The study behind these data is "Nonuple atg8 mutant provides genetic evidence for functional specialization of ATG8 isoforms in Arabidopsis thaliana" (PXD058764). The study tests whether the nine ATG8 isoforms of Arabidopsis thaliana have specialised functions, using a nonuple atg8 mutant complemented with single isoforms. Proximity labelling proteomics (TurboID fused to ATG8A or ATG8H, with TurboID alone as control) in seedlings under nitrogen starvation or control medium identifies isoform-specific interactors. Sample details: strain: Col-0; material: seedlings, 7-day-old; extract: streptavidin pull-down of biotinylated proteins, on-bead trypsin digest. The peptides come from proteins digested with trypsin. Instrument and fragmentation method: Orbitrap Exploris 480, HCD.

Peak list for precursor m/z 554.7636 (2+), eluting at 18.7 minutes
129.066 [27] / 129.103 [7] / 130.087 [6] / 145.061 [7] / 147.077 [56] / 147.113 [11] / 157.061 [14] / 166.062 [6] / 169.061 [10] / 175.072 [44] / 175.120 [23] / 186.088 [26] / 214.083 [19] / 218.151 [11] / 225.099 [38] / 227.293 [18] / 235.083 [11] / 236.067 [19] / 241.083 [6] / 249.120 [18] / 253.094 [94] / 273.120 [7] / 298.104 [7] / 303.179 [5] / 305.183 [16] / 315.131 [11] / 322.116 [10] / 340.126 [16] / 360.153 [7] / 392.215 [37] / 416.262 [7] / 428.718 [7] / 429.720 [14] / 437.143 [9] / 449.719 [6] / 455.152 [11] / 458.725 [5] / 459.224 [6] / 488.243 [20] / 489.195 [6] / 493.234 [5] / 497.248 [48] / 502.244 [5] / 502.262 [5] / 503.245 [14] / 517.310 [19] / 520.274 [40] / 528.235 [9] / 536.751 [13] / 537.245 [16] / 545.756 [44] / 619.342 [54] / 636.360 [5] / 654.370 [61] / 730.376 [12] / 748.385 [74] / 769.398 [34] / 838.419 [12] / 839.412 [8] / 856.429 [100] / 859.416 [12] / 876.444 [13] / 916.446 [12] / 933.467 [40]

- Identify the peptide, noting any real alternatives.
  DHSDHTLQR
Match confidence: 90%
Competing matches: n/a

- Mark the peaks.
  856.429  y7
253.094  b2
654.370  y5
497.248  y8(2+)
545.756  precursor-H2O(2+)
225.099  a2
769.398  y6
175.120  y1
488.243  y8-H2O(2+)
517.310  y4
340.126  b3
838.419  y7-H2O
455.152  b4
235.083  b2-H2O
322.116  b3-H2O
437.143  b4-H2O
416.262  y3
428.718  y7(2+)
636.360  y5-H2O
303.179  y2

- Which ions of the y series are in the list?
  y1, y2, y3, y4, y5, y6, y7 and y8.